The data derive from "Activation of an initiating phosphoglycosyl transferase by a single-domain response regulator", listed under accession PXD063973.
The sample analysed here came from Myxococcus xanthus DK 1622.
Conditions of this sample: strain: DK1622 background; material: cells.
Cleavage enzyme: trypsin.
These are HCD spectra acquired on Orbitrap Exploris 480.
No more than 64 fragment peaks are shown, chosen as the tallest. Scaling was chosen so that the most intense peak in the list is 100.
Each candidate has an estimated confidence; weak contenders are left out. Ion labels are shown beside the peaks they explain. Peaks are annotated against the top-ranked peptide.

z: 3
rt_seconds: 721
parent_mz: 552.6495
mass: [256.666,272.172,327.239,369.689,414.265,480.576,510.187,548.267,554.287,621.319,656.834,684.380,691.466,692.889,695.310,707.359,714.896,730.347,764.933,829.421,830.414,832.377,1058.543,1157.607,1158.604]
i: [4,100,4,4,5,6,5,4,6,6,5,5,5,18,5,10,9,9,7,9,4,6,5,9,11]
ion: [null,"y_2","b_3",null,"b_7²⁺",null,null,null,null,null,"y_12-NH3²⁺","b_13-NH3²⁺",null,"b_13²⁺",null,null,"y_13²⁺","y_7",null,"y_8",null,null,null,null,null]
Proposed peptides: {"KVVLLHHVAGSQDPR": 0.90}
Theoretical neutral mass: 1654.9267 Da
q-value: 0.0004
Protein match: Conserved domain protein (MXAN_3291, Q1D783)
Location: 138-152